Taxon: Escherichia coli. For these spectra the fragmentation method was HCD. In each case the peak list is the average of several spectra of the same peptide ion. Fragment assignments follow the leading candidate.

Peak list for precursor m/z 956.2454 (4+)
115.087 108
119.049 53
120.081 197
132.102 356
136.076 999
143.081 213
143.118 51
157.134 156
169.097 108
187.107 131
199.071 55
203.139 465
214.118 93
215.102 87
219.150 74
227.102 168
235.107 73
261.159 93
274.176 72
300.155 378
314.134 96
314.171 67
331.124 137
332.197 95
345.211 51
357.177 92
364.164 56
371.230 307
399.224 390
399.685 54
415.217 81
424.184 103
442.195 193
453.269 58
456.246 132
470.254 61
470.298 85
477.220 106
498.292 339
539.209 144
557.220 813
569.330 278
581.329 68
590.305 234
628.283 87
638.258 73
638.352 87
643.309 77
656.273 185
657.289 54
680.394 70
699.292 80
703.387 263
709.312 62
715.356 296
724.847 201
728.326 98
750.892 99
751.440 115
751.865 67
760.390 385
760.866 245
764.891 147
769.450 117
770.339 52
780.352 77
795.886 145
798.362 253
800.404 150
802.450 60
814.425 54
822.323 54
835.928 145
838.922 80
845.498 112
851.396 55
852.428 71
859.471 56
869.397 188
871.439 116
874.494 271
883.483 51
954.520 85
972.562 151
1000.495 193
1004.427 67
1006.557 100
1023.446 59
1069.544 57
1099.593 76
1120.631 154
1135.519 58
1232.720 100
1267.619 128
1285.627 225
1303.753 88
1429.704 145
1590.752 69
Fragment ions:
* 132.102 = y1 +L
* 203.139 = y2 +A
* 274.176 = y3 +A
* 345.211 = y4 +A
* 1000.495 = y10
* 300.155 = b3 +LAD
* 399.224 = b4 +V
* 498.292 = b5 +V
* 569.330 = b6 +A
* 769.450 = b8 +SL
* 883.483 = b9 +N
* 954.520 = b10 +A
* 1069.544 = b11 +D
* 1285.627 = b13 +SE
* 1590.752 = b16 +YAA
* 638.352 = b7-H2O
* 751.440 = b8-H2O
* 1267.619 = b13-H2O
* 157.134 = a2
* 371.230 = a4
* 470.298 = a5
* 214.118 = internal-AAA
* 314.134 = internal-PES
* 314.171 = internal-DVV
* 331.124 = internal-SQD
* 332.197 = internal-AIF
* 357.177 = internal-DVAA
* 442.195 = internal-PESQ
* 477.220 = internal-PGGHGA
* 557.220 = internal-PESQD
* 120.081 = Imm-F
* 136.076 = Imm-Y
Hits:
  LADVVASLNADSEYAAIFVPGGHGALIGLPESQDVAAAL (90%)
Formula: C171H269N43O56
From protein: Protein/nucleic acid deglycase 1 (hchA, P31658)
Taxon: Escherichia coli
Residues the ladder does not order: L1-D3, S7-L8, S12-E13, Y14-A16, I17-L29, P30-V35